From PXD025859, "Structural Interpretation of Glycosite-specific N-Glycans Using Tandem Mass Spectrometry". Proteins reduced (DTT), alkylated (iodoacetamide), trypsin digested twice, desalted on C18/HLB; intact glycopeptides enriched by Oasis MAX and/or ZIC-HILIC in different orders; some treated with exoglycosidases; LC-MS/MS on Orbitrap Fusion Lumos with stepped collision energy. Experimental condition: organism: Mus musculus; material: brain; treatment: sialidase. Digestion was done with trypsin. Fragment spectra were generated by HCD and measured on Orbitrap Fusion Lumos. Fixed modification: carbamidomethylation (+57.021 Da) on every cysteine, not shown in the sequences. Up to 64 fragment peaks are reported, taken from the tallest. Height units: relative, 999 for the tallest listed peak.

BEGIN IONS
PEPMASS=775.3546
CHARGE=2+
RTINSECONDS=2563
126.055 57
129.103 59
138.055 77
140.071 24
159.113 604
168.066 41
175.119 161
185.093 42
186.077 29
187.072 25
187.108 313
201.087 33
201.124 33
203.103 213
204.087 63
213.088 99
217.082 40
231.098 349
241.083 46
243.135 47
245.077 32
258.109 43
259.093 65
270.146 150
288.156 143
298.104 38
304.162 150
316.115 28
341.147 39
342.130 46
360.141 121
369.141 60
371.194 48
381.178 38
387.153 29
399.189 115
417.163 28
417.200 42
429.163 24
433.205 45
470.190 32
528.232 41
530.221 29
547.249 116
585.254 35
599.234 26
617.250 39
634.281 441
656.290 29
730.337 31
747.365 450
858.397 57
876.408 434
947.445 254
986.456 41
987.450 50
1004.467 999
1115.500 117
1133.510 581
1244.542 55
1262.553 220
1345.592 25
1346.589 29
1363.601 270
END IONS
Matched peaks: y1 at 175.119, y2 at 304.162, y3 at 433.205, y4 at 547.249, y5 at 634.281, y6 at 747.365, y7 at 876.408, y8 at 947.445, y9 at 1004.467, y10 at 1133.510, y11 at 1262.553, y12 at 1363.601, b2 at 187.108, b3 at 288.156, b4 at 417.200, y4-NH3 at 530.221, y5-NH3 at 617.250, y6-NH3 at 730.337, y7-H2O at 858.397, y9-H2O at 986.456, y9-NH3 at 987.450, y10-H2O at 1115.500, y11-H2O at 1244.542, y12-H2O at 1345.592, b3-H2O at 270.146, b4-H2O at 399.189, b5-H2O at 528.232, b6-H2O at 585.254, b7-H2O at 656.290, a2 at 159.113, internal Q(deam)G at 187.072, internal AE at 201.087, internal VT at 201.124, internal TE-CO at 203.103, internal TE-H2O at 213.088, internal TE at 231.098, internal EQ(deam)-H2O at 241.083, internal EL at 243.135, internal Q(deam)GA at 258.109, internal EQ(deam) at 259.093, internal EQ(deam)G-H2O at 298.104, internal EQ(deam)G at 316.115, internal TEQ(deam)-H2O at 342.130, internal TEQ(deam) at 360.141, internal GAEL at 371.194, internal EQ(deam)GA at 387.153, internal TEQ(deam)G at 417.163, y12-H2O 13C at 1346.589
What it could be:
  SVTEQ(deam)GAELSNEER: 99%
Mods: deamidation on Q5; Mass error: +2.8 ppm; Bond coverage: 12 of 13; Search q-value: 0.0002; Precursor neutral mass: 1548.695 Da